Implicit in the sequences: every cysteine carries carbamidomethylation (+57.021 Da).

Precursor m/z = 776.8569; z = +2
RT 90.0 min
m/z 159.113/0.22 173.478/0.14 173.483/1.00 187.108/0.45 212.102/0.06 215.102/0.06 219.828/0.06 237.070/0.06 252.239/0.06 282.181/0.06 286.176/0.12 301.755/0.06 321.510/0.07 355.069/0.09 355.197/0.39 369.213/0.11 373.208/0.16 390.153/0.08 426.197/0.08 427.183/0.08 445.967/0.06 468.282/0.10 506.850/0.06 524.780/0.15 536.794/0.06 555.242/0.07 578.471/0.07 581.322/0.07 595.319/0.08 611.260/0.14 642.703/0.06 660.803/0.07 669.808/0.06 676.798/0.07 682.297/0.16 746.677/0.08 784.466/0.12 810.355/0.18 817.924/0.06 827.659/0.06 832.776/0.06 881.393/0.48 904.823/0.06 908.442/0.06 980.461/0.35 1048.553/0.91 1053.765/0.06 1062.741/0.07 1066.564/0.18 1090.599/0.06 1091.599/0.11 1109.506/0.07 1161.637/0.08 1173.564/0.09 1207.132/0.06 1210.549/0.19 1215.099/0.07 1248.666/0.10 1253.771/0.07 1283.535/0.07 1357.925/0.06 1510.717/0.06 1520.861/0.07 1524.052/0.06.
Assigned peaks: y4 611.260, y5 +A 682.297, y6 +Q 810.355, y7 +A 881.393, y8 +V 980.461, y9 +E 1109.506, y10 +T 1210.549, y11 2+ +Q 669.808, b2 +DV 215.102, y11-H2O 2+ 660.803, b4-H2O 426.197, b4-NH3 427.183, b5-H2O 555.242, a2 187.108
Sequence: DVQTEVAQAFCER - almost certain, 99%
Mods: only the fixed ones; Molecular formula: C64H101N19O24S; Precursor mass error: +0.3 ppm; Backbone bonds with an ion: 8 of 12; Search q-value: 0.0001; From protein: Ras-related protein YPTC6 (YPTC6, Q39572); Organism: Chlamydomonas reinhardtii; Stretches of unproven order: D1-V2, F10-R13

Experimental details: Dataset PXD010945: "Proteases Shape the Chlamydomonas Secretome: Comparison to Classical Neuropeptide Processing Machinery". organism=Chlamydomonas reinhardtii. The sample: material: soluble secretome of mating gametes; extract: SDS-PAGE gel slice, tryptic digest. Peptides were produced with trypsin as the protease. Instrument and fragmentation method: Orbitrap Fusion, HCD.